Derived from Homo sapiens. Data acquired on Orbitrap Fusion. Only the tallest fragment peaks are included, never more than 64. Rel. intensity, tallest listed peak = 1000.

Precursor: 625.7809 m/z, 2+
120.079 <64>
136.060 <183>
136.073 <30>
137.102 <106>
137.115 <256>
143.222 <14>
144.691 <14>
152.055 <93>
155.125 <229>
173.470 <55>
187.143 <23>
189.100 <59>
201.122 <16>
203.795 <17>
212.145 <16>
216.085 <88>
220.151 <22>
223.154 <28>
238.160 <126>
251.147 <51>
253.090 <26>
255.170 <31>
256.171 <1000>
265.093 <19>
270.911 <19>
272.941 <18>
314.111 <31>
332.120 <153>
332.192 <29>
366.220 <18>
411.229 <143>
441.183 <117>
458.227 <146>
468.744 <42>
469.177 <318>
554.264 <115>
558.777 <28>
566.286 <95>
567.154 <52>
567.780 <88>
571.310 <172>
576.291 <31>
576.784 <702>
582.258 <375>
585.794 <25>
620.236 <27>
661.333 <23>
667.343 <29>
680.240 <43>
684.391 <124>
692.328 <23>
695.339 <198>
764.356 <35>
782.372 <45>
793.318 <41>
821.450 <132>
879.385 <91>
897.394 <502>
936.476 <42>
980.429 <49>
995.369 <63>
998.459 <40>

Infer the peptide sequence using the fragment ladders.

From precursor m/z 625.7809 and charge 2+, the neutral mass comes to 1249.547 Da.

Stepping through the y ions from the C-terminus, beginning from water plus a proton (19.018):
y1 155.125: +136.107 = K(+8.01)
y2 256.171: +101.046 = T
y4 458.227: +202.056 = a gap, perhaps D + S
y5 571.310: +113.083 = L/I
y6 684.391: +113.081 = L/I
y7 821.450: +137.059 = H
y8 936.476: +115.026 = D
Whole peptide (MH+) minus the last y ion: 314.08 = unidentified residues

b series | from N-terminus | start H+ (1.007):
b ion 567.154: +566.147 = unidentified residues
b ion 680.240: +113.086 = L/I
b ion 793.318: +113.078 = L/I
b ion 995.369: +202.051 = a gap, perhaps D + S
What is left from the last b ion to MH+ less water: 237.17 = unidentified residues

The steps fix [gap 314.08]DHLL[gap 202.051]TK[Label:13C(6)15N(2)], where a mass stands for residues that they leave open. Leu and Ile weigh the same, so both are written L.

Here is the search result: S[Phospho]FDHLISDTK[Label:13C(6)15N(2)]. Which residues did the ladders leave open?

S[Phospho]F weighs 314.067, for the gap of 314.08.
SD weighs 202.059, for the gap of 202.051.
Peptide mass: 1249.547 Da (calculated).

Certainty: 0.99
Peak identities: 256.171 is y2, 576.784 is precursor-H3PO4++, 897.394 is b8-H3PO4, 582.258 is b5-H3PO4, 469.177 is b4-H3PO4, 137.115 is y1-H2O, 155.125 is y1, 695.339 is b6-H3PO4, 571.310 is y5, 332.120 is b3-H3PO4, 458.227 is y4, 411.229 is y7++, 821.450 is y7, 238.160 is y2-H2O, 684.391 is y6, 120.079 is F immonium, 995.369 is b8, 567.154 is b4, 251.147 is int(HL), 782.372 is b7-H3PO4, 680.240 is b5, 468.744 is y8++, 936.476 is y8, 793.318 is b6, 223.154 is int(HL-CO), 253.090 is int(DH), 201.122 is int(IS)